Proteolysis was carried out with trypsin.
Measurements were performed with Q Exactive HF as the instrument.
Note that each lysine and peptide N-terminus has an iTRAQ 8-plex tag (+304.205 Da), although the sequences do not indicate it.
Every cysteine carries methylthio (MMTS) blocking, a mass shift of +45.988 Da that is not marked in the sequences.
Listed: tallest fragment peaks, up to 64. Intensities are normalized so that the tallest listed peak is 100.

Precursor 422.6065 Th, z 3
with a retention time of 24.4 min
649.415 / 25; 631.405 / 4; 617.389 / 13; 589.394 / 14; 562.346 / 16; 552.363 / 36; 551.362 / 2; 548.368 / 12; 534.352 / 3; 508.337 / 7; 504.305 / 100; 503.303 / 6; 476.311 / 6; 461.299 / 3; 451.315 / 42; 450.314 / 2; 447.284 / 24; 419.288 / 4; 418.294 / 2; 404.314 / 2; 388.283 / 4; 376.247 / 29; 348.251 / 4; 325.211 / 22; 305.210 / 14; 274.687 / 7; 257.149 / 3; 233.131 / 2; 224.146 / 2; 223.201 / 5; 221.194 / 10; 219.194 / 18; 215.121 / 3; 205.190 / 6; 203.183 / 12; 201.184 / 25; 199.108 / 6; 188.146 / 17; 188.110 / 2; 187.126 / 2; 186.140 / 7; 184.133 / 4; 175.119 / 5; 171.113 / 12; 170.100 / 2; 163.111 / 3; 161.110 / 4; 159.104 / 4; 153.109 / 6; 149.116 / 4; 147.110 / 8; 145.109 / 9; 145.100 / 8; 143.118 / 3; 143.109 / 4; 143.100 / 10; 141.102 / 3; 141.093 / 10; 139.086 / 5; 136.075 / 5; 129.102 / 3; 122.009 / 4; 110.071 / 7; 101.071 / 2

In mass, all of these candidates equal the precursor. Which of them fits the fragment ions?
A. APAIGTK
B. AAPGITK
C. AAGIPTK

(C)
The counts of b and y ions that match are 3 for A, 4 for B and 8 for C.

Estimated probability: 98%
Matched peaks: {"int GI-CO": 143.12, "int GI": 171.11, "int PT": 199.11, "tag ion": 305.21, "y3++": 325.21, "a1": 348.25, "b1": 376.25, "a2": 419.29, "b2": 447.28, "y1": 451.32, "a3": 476.31, "b3": 504.31, "y2-H2O": 534.35, "y2": 552.36, "a4": 589.39, "b4": 617.39, "y3-H2O": 631.41, "y3": 649.42}